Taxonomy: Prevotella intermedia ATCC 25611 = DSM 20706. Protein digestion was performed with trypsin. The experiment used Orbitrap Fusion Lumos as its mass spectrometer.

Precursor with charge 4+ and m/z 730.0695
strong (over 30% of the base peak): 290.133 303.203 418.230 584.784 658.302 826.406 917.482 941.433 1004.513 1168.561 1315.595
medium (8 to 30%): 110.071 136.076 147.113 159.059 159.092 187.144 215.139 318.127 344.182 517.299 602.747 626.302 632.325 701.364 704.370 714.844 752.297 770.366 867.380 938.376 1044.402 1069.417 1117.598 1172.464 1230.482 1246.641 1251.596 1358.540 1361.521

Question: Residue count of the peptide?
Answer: Length: 26 residues.

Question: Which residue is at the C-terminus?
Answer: K, lysine.

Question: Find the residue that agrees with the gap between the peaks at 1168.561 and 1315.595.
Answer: The distance between the peaks is 147.034, which fits the residue mass of methionine (M) with oxidation, 147.035.

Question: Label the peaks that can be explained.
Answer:
- imm H, 110.071
- imm Y, 136.076
- y1, 147.113
- imm W, 159.092
- a2, 290.133
- y3, 303.203
- b2, 318.127
- y4, 418.230
- y5, 517.299
- y12^2+, 584.784
- y13-64^2+, 626.302
- y6, 632.325
- y13^2+, 658.302
- y14^2+, 714.844
- y15-17^2+, 770.366
- y8, 826.406
- y24^3+, 867.380
- y9, 941.433
- b9, 1069.417
- y12, 1168.561
- y13-64, 1251.596
- y13, 1315.595
- b11, 1361.521

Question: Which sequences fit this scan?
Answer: MWDNAHAQDYEQIM[Oxidation]GGIDGHDVN[Deamidated]GVK, 99%